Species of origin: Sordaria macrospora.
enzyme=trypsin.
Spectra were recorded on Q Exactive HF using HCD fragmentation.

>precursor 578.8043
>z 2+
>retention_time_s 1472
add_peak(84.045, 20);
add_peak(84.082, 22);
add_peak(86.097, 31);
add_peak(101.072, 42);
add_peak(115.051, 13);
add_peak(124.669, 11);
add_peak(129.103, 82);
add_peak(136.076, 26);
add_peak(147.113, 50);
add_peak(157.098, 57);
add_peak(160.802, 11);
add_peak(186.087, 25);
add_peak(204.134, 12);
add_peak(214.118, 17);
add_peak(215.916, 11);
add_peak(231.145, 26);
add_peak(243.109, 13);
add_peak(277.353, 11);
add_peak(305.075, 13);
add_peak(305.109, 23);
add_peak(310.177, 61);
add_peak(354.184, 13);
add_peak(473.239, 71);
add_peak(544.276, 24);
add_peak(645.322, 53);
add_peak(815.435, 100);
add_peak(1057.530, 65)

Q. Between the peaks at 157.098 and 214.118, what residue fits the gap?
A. The spacing of 57.020 matches glycine (G), whose residue mass is 57.021.

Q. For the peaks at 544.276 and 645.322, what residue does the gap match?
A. A gap of 101.046 fits threonine (T), residue mass 101.048.

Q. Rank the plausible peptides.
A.
* VGGQGLTAYYK | 99%

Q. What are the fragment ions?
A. y1 (147.11), y2 (310.18), y3 (473.24), y4 (544.28), y5 (645.32), y7 (815.44), y10 (1057.53), b2 (157.10), b3 (214.12), a2 (129.10), internal-GG (115.05), internal-GQ (186.09), internal-GGQ (243.11), Imm-Q-NH3 (84.05), Imm-K-NH3 (84.08), Imm-L/I (86.10), Imm-Q (101.07), Imm-Y (136.08)

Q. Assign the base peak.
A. The ion observed at m/z 815.435 is y7. It represents the last 7 residues (GLTAYYK), charge 1+.

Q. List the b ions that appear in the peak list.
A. b2 and b3.

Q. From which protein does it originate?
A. CAP20 protein (SMACR_08248, A0A8S8ZSI2), residues 143 to 153.